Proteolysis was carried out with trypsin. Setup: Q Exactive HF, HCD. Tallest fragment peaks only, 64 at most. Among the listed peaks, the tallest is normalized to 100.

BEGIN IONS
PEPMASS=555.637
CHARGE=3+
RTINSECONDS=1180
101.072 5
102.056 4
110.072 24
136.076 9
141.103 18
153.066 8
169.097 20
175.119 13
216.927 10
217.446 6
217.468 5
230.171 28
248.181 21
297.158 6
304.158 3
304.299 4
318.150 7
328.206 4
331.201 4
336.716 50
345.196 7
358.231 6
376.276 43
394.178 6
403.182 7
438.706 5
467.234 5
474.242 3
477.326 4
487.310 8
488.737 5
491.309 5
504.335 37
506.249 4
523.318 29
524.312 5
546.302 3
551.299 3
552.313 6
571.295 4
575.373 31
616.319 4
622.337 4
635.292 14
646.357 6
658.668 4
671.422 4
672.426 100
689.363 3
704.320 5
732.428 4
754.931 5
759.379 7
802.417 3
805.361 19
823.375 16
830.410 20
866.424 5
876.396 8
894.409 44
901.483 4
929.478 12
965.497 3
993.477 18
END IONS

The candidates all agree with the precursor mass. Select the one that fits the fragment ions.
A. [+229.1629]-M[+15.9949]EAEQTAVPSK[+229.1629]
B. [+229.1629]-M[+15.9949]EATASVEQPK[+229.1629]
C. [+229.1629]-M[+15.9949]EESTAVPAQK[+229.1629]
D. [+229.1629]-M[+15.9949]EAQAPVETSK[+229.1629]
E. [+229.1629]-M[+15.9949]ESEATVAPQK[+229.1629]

(C)

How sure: confident
Explained peaks: y4 at 672.426, y4++ at 336.716, b6 at 894.409, y1 at 376.276, y2 at 504.335, y3 at 575.373, cleaved tag at 230.171, b6-CH4SO at 830.410, internal PA at 169.097, b5-H2O at 805.361, b7 at 993.477, internal PA-CO at 141.103, b5 at 823.375, b3 at 635.292, b7-CH4SO at 929.478, b6-H2O at 876.396, y2-NH3 at 487.310, internal PAQ at 297.158, Q immonium at 101.072, b4-H2O at 704.320, E immonium at 102.056, y4-NH3++ at 328.206, b3-CH4SO at 571.295, b2 at 506.249